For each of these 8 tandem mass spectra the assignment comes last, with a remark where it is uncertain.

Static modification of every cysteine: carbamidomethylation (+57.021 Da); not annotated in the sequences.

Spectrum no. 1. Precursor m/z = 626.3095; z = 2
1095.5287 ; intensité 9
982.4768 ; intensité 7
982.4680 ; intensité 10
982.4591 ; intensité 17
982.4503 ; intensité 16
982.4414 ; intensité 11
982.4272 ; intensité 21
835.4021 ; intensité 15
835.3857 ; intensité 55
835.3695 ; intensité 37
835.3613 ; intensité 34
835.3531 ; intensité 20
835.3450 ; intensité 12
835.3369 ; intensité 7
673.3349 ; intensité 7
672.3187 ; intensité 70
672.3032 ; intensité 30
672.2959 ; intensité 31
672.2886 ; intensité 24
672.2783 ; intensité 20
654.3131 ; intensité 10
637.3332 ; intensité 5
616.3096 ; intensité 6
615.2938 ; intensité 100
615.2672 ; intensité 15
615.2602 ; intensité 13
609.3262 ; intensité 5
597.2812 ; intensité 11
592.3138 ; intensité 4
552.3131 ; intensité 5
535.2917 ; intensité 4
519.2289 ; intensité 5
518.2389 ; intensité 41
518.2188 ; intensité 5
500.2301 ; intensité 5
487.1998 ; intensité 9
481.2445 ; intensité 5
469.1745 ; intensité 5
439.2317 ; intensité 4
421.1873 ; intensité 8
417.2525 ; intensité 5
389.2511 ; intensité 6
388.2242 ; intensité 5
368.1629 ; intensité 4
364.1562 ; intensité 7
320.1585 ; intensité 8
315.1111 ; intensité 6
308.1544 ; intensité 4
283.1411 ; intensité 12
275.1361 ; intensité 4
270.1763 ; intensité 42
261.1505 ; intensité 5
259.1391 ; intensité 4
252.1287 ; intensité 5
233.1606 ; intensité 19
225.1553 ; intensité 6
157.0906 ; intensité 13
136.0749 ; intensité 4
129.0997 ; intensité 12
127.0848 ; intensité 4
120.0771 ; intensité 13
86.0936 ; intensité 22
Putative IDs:
- GVLFYGPPGCGK: 0.99
Assignments:
mz,ion
615.2938,y6
672.3187,y7
270.1763,b3
518.2389,y5
835.3695,y8
86.0936,L/I immonium
129.0997,a2
982.4414,y9
1095.5287,y10
421.1873,y4
315.1111,int PGC
637.3332,b6
481.2445,int LFYG
417.2525,b4
136.0749,Y immonium
308.1544,y6²⁺
368.1629,int FYG

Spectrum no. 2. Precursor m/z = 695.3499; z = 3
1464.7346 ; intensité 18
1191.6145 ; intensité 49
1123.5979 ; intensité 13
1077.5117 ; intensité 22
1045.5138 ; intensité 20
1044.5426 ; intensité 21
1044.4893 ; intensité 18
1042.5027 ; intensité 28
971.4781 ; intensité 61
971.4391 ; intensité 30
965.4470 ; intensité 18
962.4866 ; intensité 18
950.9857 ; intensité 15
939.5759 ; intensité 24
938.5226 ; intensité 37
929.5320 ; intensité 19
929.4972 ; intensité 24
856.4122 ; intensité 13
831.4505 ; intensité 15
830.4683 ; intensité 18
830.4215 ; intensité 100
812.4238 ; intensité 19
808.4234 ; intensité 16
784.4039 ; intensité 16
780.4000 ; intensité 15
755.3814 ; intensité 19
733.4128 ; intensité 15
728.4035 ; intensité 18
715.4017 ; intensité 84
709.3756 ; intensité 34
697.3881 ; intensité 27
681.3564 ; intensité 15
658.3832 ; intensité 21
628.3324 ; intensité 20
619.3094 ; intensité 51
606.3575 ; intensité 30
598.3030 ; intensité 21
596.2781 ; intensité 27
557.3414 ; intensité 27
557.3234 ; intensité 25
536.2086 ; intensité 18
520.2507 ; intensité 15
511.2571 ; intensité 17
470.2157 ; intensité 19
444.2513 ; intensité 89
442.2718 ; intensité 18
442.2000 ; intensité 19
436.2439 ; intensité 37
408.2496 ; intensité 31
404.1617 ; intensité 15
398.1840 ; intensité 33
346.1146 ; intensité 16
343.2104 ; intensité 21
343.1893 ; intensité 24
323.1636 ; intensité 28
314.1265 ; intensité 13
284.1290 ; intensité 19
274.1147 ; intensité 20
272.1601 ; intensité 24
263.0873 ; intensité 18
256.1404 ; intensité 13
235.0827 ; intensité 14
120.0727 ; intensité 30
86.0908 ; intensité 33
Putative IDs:
- (+42.01)-AAPGPALCLFDVDGTLTAPR: 0.99
Assignments:
mz,ion
830.4215,y8
444.2513,y4
715.4017,y7
1191.6145,y11
557.3414,y5
697.3881,y7-H2O
272.1601,int GTL
929.4972,y9
343.2104,y3
658.3832,y6
1044.5426,y10
812.4238,y8-H2O
1464.7346,y13
780.4000,y14-H2O²⁺

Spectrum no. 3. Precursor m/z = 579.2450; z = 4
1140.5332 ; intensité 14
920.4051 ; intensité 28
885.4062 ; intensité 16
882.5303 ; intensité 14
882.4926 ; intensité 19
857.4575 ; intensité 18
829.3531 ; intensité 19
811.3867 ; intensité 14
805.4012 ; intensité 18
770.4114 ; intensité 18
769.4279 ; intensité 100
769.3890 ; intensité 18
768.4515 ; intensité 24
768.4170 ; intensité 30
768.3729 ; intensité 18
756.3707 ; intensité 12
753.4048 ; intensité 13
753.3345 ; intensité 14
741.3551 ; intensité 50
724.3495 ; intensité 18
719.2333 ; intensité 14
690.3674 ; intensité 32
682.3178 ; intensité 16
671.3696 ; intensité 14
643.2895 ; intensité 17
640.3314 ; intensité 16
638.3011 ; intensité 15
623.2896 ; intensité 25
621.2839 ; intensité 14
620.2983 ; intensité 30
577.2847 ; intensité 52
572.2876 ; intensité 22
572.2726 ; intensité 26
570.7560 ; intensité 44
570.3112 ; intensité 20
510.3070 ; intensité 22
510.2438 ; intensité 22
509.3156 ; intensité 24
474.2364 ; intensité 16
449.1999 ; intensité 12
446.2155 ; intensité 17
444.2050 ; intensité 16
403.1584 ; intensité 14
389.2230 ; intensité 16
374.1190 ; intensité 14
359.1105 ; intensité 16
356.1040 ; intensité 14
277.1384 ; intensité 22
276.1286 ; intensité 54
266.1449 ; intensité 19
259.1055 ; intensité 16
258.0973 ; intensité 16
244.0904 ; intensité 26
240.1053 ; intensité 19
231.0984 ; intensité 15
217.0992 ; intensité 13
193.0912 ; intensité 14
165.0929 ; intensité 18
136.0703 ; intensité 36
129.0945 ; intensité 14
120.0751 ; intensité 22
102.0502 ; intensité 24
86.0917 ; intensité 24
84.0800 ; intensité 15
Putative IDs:
- EDEEESLNEVGYDDIGGCRK: 0.90
Assignments:
mz,ion
577.2847,y5
570.7560,y10²⁺
690.3674,y6
805.4012,y7
446.2155,y3-NH3
84.0800,K-NH3 immonium
719.2333,b6
356.1040,b3-H2O
374.1190,b3

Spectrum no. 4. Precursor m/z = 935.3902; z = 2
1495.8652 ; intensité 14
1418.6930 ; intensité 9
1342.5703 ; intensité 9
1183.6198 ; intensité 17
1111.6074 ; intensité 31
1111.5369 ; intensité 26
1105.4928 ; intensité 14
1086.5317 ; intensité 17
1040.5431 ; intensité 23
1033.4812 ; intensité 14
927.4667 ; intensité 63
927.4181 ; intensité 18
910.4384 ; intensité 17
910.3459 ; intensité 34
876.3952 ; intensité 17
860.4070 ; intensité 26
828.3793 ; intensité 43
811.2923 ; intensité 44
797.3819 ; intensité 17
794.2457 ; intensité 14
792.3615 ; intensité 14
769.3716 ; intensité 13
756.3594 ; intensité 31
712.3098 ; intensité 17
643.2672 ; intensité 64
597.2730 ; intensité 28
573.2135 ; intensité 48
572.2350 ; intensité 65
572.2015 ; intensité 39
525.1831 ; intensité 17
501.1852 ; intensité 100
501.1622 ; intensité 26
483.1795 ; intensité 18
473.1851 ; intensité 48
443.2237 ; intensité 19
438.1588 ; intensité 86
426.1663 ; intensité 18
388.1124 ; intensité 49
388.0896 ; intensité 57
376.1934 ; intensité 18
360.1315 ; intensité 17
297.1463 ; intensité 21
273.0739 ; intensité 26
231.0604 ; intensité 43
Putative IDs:
- FHTGEKPYECQECGK: 0.60
- anything else: 0.40
Assignments:
mz,ion
572.2350,b5
910.3459,y7
797.3819,b7

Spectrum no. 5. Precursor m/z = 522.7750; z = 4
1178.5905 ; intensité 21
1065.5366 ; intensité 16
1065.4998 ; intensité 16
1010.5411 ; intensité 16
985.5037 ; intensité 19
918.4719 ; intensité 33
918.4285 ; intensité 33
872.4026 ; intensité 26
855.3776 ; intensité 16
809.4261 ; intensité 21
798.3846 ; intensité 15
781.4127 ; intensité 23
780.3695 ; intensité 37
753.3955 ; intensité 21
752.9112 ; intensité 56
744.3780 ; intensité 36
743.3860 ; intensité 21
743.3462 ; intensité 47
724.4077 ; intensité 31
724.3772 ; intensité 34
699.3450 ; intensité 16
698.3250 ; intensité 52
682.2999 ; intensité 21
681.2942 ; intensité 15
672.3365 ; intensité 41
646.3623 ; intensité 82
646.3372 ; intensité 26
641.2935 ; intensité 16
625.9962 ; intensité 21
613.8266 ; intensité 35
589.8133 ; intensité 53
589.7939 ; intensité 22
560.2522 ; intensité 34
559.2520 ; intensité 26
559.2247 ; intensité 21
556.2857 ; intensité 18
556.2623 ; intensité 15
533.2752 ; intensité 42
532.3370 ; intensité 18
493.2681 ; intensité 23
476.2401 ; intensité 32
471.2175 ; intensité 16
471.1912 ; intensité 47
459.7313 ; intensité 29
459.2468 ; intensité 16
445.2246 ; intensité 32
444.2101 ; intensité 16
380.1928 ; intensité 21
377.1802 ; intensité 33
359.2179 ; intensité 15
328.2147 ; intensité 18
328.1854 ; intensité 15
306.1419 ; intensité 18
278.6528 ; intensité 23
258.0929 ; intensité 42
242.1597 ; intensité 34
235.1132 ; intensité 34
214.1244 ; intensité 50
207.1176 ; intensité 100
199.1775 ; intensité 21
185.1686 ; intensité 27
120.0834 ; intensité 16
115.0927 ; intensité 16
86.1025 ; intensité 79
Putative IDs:
- VNPCIGGVILFHETLYQK: 0.90
Assignments:
mz,ion
646.3623,y10²⁺
752.9112,y13²⁺
589.8133,y9²⁺
698.3250,b7
533.2752,y8²⁺
780.3695,b8-NH3
918.4719,y7
724.4077,y12²⁺
459.7313,y7²⁺
781.4127,y6
1065.5366,y8
120.0834,F immonium
681.2942,b7-NH3

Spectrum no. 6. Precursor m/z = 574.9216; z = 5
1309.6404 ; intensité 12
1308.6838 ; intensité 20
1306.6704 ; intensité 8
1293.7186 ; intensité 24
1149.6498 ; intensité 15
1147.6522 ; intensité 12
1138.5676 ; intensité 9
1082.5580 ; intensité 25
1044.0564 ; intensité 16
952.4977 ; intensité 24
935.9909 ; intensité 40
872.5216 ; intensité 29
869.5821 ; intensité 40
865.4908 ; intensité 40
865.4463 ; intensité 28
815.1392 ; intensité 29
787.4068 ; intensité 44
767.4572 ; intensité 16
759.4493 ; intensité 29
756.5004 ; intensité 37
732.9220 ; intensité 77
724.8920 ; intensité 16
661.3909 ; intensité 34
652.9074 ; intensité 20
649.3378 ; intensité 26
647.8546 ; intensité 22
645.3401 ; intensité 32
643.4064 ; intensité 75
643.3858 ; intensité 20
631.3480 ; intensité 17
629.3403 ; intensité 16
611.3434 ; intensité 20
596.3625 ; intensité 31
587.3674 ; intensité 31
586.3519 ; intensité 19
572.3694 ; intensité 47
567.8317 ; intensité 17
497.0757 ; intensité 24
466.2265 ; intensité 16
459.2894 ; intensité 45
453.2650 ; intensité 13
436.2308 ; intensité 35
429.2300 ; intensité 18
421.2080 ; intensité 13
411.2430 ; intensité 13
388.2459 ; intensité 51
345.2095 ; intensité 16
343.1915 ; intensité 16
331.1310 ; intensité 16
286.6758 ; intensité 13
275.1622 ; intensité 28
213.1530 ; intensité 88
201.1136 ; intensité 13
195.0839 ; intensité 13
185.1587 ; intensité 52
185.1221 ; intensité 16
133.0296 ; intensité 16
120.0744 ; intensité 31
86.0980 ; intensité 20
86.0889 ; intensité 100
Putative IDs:
- VLSEPNPRPVFGICLGHQLLALAIGAK: 0.90
Assignments:
mz,ion
732.9220,y14²⁺
643.4064,y7
572.3694,y6
459.2894,y5
869.5821,y9
756.5004,y8
436.2308,int LGHQ
596.3625,y12²⁺
1293.7186,b12
86.0980,L/I immonium
652.9074,y13²⁺
429.2300,b4

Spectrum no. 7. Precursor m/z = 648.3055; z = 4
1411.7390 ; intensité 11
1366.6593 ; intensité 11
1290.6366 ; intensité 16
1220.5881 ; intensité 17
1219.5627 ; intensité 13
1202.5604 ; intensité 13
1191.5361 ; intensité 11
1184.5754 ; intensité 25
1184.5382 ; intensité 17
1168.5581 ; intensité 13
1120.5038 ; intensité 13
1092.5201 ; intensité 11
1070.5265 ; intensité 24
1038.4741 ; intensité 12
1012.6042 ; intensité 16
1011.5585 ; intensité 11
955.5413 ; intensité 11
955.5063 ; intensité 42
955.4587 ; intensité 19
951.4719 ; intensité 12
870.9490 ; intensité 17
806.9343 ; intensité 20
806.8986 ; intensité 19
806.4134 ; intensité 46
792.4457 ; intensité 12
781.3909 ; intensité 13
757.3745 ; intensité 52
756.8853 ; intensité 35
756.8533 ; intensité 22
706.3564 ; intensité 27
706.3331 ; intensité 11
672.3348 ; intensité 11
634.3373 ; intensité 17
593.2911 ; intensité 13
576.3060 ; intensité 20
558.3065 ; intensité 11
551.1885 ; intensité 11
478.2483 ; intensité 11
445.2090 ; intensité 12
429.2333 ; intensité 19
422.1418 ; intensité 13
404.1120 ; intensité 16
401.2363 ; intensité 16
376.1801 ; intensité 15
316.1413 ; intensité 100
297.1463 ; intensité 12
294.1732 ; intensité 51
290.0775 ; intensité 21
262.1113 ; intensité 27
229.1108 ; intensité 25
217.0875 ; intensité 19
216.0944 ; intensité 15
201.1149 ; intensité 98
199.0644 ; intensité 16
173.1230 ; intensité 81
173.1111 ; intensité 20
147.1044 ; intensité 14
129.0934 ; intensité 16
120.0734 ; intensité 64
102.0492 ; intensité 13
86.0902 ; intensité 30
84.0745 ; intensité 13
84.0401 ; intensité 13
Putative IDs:
- SLDLFNCEVTNLNDYRENVFK: 0.90
Assignments:
mz,ion
806.4134,y13²⁺
955.5063,y7
756.8853,y12²⁺
706.3564,y11²⁺
1184.5754,y9
1070.5265,y8
576.3060,b5
429.2333,b4
870.9490,y14²⁺
792.4457,y6
478.2483,y7²⁺
672.3348,b6-H2O

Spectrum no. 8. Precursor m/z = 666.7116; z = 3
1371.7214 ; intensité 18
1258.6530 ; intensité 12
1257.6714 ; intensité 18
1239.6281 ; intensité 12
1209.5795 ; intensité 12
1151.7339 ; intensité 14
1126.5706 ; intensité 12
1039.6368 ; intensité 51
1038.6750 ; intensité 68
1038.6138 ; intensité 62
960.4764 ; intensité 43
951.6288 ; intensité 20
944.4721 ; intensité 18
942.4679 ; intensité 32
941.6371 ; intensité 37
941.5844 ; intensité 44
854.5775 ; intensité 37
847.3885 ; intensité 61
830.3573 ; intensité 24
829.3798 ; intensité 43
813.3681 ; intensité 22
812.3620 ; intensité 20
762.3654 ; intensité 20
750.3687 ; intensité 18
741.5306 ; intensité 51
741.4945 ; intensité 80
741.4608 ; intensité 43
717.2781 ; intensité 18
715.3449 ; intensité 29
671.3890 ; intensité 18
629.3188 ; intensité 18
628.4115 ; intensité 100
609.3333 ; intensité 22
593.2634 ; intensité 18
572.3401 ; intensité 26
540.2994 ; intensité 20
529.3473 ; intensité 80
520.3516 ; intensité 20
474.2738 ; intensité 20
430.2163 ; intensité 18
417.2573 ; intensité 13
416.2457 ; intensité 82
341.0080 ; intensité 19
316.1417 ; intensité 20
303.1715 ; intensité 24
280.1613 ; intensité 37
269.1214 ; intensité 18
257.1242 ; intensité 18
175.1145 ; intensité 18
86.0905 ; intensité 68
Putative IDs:
- FGAQNESLLPSILVLLQR: 0.90
Assignments:
mz,ion
628.4115,y5
529.3473,y4
741.4945,y6
1038.6750,y9
847.3885,b8
829.3798,b8-H2O
960.4764,b9
854.5775,y7
942.4679,b9-H2O
303.1715,y2
830.3573,b8-NH3
1257.6714,b12
257.1242,int GAQ
717.2781,b7-NH3
1151.7339,y10
1239.6281,b12-H2O
1126.5706,b11-H2O

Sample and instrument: Organism(s): Homo sapiens. Deep one-shot shotgun proteome profiling of a human induced pluripotent stem cell line using a two-meter monolithic silica C18 capillary column without prefractionation. Measurements were done in triplicate to build a customized protein database; there are no experimental groups. Enzymatic digestion was performed using trypsin. Instrument: TripleTOF 5600.